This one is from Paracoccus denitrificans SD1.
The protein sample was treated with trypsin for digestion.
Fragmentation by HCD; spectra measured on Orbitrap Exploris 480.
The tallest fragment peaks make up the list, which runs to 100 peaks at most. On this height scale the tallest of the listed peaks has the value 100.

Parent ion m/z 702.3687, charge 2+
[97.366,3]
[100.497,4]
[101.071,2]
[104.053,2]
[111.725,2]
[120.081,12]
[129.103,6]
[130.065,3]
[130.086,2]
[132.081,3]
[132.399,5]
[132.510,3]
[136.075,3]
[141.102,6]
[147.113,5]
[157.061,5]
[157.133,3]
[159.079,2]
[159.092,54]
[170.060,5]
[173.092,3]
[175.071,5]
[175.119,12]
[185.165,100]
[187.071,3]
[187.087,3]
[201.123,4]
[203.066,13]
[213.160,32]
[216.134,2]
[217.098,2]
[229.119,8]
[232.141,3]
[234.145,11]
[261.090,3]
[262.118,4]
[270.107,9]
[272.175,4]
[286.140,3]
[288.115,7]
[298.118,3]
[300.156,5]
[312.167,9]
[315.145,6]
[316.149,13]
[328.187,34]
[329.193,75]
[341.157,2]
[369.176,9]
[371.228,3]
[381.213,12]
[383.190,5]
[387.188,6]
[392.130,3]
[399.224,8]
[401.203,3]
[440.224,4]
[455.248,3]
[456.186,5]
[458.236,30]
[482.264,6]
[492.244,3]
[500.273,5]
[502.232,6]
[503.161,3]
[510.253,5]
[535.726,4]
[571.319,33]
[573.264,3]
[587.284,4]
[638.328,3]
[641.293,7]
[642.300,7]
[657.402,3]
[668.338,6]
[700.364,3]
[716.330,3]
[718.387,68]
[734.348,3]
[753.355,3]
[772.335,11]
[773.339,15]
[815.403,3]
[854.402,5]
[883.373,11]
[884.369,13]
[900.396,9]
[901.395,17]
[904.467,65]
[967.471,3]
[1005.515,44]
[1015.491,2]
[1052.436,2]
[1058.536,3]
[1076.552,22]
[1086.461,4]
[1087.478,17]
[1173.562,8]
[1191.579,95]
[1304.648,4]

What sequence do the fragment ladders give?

The 2+ precursor at m/z 702.3687 corresponds to a neutral mass of 1402.723 Da.

Start at 19.018 (water plus a proton) and follow the y series from the C-terminus:
y1 175.119: +156.101 = R
y2 232.141: +57.022 = G
y3 329.193: +97.052 = P
y4 458.236: +129.043 = E
y5 571.319: +113.083 = L/I
y6 718.387: +147.068 = F
y7 904.467: +186.080 = W
y8 1005.515: +101.048 = T
y9 1076.552: +71.037 = A
y10 1191.579: +115.027 = D
Interval from the last y ion to the full peptide (MH+): 212.15 = a gap that could be L/I + V

b series | from N-terminus | start H+ (1.007):
b2 213.160: +212.153 = a gap that could be L/I + V
b3 328.187: +115.027 = D
b4 399.224: +71.037 = A
b5 500.273: +101.049 = T

That gives (212.153 Da)DATWFLEPGR; these steps do not settle the rest. I and L are not distinguished.

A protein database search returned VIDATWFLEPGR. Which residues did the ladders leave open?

212.153: VI, 212.152 by calculation
Peptide mass: 1402.725 Da (calculated).

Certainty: 0.99
Ions assigned: 185.165 a2, 1191.579 y10, 329.193 y3, 718.387 y6, 904.467 y7, 159.092 imm. W, 1005.515 y8, 328.187 b3, 571.319 y5, 213.160 b2, 458.236 y4, 1076.552 y9, 120.081 imm. F, 175.119 y1, 381.213 b4-H2O, 312.167 y3-NH3, 399.224 b4, 229.119 int ID, 1173.562 y10-H2O, 482.264 b5-H2O, 668.338 b6-H2O, 300.156 int IDA, 500.273 b5, 201.123 int ID-CO, 587.284 y10-H2O^2, 440.224 y4-H2O, 371.228 a4, 187.071 int DA, 232.141 y2, 1058.536 y9-H2O, 815.403 b7-H2O, 173.092 int AT, 401.203 int IDAT
Another precursor seems to contribute: SDLWQMMEFSK (2+, m/z 701.31): 147.113 y1, 203.066 b2, 234.145 y2, 316.149 b3, 502.232 b4, 510.253 y4, 641.293 y5, 772.335 y6, 900.396 y7